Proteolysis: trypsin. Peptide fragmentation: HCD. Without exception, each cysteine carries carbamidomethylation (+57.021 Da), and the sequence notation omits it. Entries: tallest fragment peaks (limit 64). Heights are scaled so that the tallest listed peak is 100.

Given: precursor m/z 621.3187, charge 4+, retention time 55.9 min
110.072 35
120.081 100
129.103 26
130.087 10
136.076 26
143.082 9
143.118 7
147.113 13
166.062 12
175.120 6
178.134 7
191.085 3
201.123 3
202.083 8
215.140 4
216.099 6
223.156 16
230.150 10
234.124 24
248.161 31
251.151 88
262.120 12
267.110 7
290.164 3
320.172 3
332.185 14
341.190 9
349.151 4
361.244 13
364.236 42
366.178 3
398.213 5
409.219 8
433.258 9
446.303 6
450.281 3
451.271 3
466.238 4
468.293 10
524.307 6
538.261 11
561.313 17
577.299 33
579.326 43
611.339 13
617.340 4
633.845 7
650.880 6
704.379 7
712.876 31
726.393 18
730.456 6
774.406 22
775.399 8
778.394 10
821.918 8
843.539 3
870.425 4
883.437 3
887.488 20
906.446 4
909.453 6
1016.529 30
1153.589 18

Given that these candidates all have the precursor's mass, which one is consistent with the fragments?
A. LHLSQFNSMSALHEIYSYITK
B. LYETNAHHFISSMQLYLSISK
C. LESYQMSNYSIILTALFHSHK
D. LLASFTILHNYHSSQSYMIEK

Best fit: A

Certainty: 0.99
Marked peaks: Imm-F = 120.08, b2 = 251.15, b5 = 579.33, b3 = 364.24, Imm-H = 110.07, y9^2 = 577.30, y2 = 248.16, y12^2 = 712.88, y8 = 1016.53, y1-18 = 129.10, Imm-Y = 136.08, int. FN-28 = 234.12, y6 = 774.41, y7 = 887.49, b6 = 726.39, y9 = 1153.59, b5-18 = 561.31, a2 = 223.16, y1 = 147.11, y5 = 611.34, y3 = 361.24, int. FN = 262.12, y1-17 = 130.09, y13^2 = 778.39, y2-18 = 230.15, b4-18 = 433.26, int. SALH = 409.22, int. NS = 202.08, y14^2 = 821.92, int. HE = 267.11, y10^2 = 633.85, b8-18 = 909.45, y4 = 524.31, int. SQ = 216.10, int. IT = 215.14, int. HLSQ = 466.24, y15-17^2 = 870.43, int. FNS = 349.15, b4 = 451.27, int. LS = 201.12, b5^2 = 290.16